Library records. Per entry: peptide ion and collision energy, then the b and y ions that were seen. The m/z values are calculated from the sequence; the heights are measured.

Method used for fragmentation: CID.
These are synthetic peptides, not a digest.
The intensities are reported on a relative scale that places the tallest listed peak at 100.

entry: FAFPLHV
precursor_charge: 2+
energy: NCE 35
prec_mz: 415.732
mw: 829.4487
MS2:
219.113		50 (b2)
255.145		2 (y2)
306.679		17 (y5^2+)
357.192		5 (b6^2+)
366.181		20 (b3)
368.229		1 (y3)
465.282		39 (y4)
612.350		100 (y5)
683.388		6 (y6)

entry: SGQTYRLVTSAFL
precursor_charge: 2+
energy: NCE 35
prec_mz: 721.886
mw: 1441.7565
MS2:
279.170		21 (y2)
350.207		4 (y3)
437.239		6 (y4)
453.774		1 (y8^2+)
503.769		1 (b9^2+)
538.287		26 (y5)
547.285		3 (b10^2+)
582.804		38 (b11^2+)
637.356		4 (y6)
656.338		100 (b12^2+)
678.370		2 (y12^2+)
693.331		22 (b6)
750.440		2 (y7)
806.416		7 (b7)
905.484		52 (b8)
906.541		25 (y8)
1006.532		27 (b9)
1069.604		2 (y9)
1093.564		18 (b10)
1164.601		53 (b11)
1170.652		2 (y10)

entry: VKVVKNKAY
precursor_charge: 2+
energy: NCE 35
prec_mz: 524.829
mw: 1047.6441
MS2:
228.171		25 (b2)
253.118		6 (y2)
327.239		24 (b3)
334.726		2 (b6^2+)
381.213		2 (y3)
398.774		32 (b7^2+)
411.248		12 (y7^2+)
426.307		12 (b4)
434.292		87 (b8^2+)
475.295		30 (y8^2+)
495.256		7 (y4)
623.351		19 (y5)
668.445		3 (b6)
722.420		50 (y6)
796.540		16 (b7)
821.488		100 (y7)
867.577		4 (b8)

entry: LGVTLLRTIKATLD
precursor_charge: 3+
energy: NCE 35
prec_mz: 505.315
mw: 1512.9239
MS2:
171.113		4 (b2)
270.181		5 (b3)
371.229		3 (b4)
377.253		5 (b7^2+)
427.777		4 (b8^2+)
459.274		3 (y8^2+)
484.313		12 (b5)
515.816		8 (y9^2+)
547.309		5 (y5)
548.366		3 (b10^2+)
572.358		21 (y10^2+)
622.882		95 (y11^2+)
634.408		8 (b12^2+)
672.417		44 (y12^2+)
690.951		23 (b13^2+)
700.927		100 (y13^2+)
761.440		5 (y7)
854.546		1 (b8)
967.630		5 (b9)

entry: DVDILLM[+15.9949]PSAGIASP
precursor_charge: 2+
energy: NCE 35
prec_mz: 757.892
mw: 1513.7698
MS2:
330.130		4 (b3)
443.214		9 (b4)
444.245		3 (y5)
515.282		2 (y6)
556.298		13 (b5)
602.314		2 (y7)
669.382		54 (b6)
699.367		100 (y8)
816.417		89 (b7)
846.403		64 (y9)
913.470		1 (b8)
959.487		12 (y10)
1000.502		2 (b9)
1071.539		2 (b10)
1072.571		14 (y11)
1128.561		1 (b11)
1241.645		6 (b12)
1312.682		12 (b13)
1399.750		21 (y14)

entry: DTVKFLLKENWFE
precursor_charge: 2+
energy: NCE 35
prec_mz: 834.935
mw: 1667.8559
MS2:
295.129		12 (y2)
316.150		5 (b3)
426.698		3 (y6^2+)
444.245		10 (b4)
473.292		1 (b8^2+)
481.208		6 (y3)
537.813		2 (b9^2+)
539.782		3 (y8^2+)
591.314		33 (b5)
594.835		3 (b10^2+)
595.251		10 (y4)
613.316		4 (y9^2+)
677.364		45 (y10^2+)
687.874		27 (b11^2+)
704.398		58 (b6)
724.294		10 (y5)
726.898		10 (y11^2+)
761.409		56 (b12^2+)
777.422		24 (y12^2+)
817.482		100 (b7)
852.389		74 (y6)
945.577		26 (b8)
965.473		74 (y7)
1074.619		24 (b9)
1078.557		75 (y8)
1188.662		24 (b10)
1225.625		81 (y9)
1353.720		12 (y10)
1374.742		16 (b11)

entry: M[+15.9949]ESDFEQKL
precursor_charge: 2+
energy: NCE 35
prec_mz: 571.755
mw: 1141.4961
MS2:
259.153		1 (y4^2+)
260.197		2 (y2)
277.085		2 (b2)
388.255		1 (y3)
479.144		1 (b4)
506.208		5 (b8^2+)
517.298		2 (y4)
664.366		2 (y5)
755.255		2 (b6)
779.393		1 (y6)
866.425		5 (y7)
883.314		100 (b7)

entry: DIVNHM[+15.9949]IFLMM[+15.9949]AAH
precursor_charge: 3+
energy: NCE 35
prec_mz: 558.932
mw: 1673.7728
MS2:
227.114		2 (y2)
229.118		9 (b2)
288.617		6 (y5^2+)
298.151		4 (y3)
328.187		3 (b3)
345.159		11 (y6^2+)
418.693		13 (y7^2+)
420.208		10 (b7^2+)
442.230		4 (b4)
445.186		18 (y4)
475.235		3 (y8^2+)
493.742		54 (b8^2+)
550.284		24 (b9^2+)
576.227		46 (y5)
579.289		2 (b5)
615.804		9 (b10^2+)
617.282		4 (y10^2+)
674.304		23 (y11^2+)
689.311		52 (y6)
723.838		100 (y12^2+)
724.840		27 (b12^2+)
726.324		7 (b6)
760.359		15 (b13^2+)
780.380		1 (y13^2+)
836.379		18 (y7)
839.408		15 (b7)
986.476		9 (b8)
1099.560		5 (b9)

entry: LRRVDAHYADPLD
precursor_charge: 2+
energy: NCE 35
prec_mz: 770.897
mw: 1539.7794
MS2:
344.182		2 (y3)
506.278		2 (b8^2+)
541.796		1 (b9^2+)
558.254		4 (y10^2+)
599.310		100 (b10^2+)
640.389		10 (b5)
704.378		3 (b12^2+)
711.426		1 (b6)
714.355		4 (y12^2+)
901.405		7 (y8)
1197.612		5 (b10)

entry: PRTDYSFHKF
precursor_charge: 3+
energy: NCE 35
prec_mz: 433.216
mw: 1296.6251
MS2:
166.086		28 (y1)
216.124		2 (y3^2+)
235.622		19 (b4^2+)
254.161		3 (b2)
289.658		8 (y4^2+)
294.181		10 (y2)
317.153		4 (b5^2+)
333.174		9 (y5^2+)
355.209		4 (b3)
360.669		11 (b6^2+)
414.706		100 (y6^2+)
470.236		56 (b4)
472.219		4 (y7^2+)
502.733		6 (b8^2+)
522.743		3 (y8^2+)
566.780		52 (b9^2+)
578.309		14 (y4)
633.299		11 (b5)
665.341		9 (y5)
720.331		7 (b6)
867.400		2 (b7)